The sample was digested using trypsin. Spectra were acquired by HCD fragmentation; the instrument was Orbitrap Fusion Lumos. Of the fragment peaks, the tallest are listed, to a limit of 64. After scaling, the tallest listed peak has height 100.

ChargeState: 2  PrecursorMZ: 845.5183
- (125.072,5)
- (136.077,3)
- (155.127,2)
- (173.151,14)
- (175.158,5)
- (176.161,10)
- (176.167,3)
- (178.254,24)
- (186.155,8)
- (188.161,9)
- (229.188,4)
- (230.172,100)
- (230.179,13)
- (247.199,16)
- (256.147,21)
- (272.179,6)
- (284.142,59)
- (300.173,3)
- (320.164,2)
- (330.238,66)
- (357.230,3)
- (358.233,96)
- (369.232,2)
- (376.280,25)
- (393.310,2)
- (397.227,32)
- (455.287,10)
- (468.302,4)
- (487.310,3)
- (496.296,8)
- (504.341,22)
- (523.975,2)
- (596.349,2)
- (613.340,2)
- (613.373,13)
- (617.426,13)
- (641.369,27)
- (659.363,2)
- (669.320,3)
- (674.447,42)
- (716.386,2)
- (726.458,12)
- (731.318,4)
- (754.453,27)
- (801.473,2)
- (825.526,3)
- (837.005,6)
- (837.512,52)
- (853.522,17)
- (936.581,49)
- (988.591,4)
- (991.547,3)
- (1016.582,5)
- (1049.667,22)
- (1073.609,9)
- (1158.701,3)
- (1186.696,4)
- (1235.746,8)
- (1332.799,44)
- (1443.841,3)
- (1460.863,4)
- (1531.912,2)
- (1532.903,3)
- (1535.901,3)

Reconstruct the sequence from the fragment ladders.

Precursor (2+) at m/z 845.5183: neutral mass 1689.022 Da.

Stepping through the y ions from the C-terminus, beginning from water plus a proton (19.018):
y1 376.280: +357.262 = K(+229.16)
y2 504.341: +128.061 = Q
y3 617.426: +113.085 = L/I
y4 674.447: +57.021 = G
y5 837.512: +163.065 = Y
y6 936.581: +99.069 = V
y7 1049.667: +113.086 = L/I
y8 1235.746: +186.079 = W
y9 1332.799: +97.053 = P
From the last y ion to the whole peptide (MH+): 357.23 = Q with the terminal +229.16

Stepping through the b ions from the N-terminus, beginning from a proton (1.007):
b1 358.233: +357.226 = Q with the terminal +229.16
b2 455.287: +97.054 = P
b3 641.369: +186.082 = W
b4 754.453: +113.084 = L/I
b5 853.522: +99.069 = V
b6 1016.582: +163.060 = Y
b7 1073.609: +57.027 = G
b8 1186.696: +113.087 = L/I
Delta (MH+ - H2O - last b): 485.32 = a mass that would fit K(+229.16) + Q

It matches [TMT6plex]-QPWIVYGLQK[TMT6plex], which is 1689.002 Da by calculation. The mass differences alone cannot distinguish L from I.

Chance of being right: 99%
Ion assignments: {"immonium Y": 136.077, "cleaved tag": 230.172, "int PW-CO": 256.147, "int WI-CO": 272.179, "int PW": 284.142, "int WI": 300.173, "int VYG": 320.164, "a1": 330.238, "b1": 358.233, "y1": 376.280, "int PWI": 397.227, "b2": 455.287, "y2-NH3": 487.310, "int PWIV": 496.296, "y2": 504.341, "a3": 613.373, "y3": 617.426, "b3": 641.369, "int PWIVY": 659.363, "y4": 674.447, "int PWIVYG": 716.386, "a4": 726.458, "b4": 754.453, "a5": 825.526, "p-NH3++": 837.005, "y5": 837.512, "b5": 853.522, "y6": 936.581, "a6": 988.591, "b6": 1016.582, "y7": 1049.667, "b7": 1073.609, "a8": 1158.701, "b8": 1186.696, "y8": 1235.746, "y9": 1332.799}